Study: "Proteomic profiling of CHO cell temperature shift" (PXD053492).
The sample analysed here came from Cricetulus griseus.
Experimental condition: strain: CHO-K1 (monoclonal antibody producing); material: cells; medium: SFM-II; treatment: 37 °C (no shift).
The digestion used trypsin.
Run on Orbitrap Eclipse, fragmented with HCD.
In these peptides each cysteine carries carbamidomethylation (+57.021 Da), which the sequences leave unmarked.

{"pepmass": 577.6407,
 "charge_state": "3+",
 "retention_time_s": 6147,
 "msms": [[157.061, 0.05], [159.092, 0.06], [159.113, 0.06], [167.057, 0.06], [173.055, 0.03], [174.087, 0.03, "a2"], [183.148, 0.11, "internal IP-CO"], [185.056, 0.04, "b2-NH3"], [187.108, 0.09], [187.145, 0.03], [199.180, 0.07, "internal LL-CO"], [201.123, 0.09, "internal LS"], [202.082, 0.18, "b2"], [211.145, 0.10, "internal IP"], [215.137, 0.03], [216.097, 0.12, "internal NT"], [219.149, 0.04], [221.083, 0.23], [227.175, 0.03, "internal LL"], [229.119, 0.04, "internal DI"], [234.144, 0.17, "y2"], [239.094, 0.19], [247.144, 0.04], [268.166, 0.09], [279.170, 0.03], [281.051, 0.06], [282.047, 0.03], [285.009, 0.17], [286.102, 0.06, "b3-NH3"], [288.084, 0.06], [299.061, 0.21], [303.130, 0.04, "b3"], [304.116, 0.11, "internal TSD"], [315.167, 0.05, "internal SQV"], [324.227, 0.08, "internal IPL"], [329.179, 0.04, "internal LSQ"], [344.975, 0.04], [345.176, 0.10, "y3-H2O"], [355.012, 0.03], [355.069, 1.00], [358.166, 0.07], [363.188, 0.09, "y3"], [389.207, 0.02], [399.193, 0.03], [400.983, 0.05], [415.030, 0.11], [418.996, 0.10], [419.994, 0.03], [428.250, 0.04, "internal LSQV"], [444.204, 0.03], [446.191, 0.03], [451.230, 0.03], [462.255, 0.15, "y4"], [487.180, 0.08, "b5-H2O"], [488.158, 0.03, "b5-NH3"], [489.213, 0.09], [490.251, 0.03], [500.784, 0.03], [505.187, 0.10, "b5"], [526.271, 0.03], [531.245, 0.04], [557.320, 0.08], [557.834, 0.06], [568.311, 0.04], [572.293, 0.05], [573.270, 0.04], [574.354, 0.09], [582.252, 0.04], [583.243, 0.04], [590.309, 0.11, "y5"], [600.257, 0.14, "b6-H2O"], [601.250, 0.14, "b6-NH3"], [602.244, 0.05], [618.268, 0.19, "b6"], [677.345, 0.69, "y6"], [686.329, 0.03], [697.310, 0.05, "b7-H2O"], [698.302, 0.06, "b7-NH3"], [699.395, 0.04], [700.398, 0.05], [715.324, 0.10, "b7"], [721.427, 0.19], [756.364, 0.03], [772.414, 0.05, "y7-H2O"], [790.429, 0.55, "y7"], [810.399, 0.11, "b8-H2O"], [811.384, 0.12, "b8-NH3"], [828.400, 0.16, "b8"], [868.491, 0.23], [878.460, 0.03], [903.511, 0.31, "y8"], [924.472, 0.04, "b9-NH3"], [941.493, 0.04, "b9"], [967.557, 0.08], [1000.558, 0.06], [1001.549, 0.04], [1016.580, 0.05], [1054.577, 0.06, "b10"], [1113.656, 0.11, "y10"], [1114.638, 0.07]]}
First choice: SNTSDIPLLLSQVESK (0.99)
Modified residues: none
Formula: C74H127N19O28
Matched intensity: 51%
Cleavages seen: 12 of 15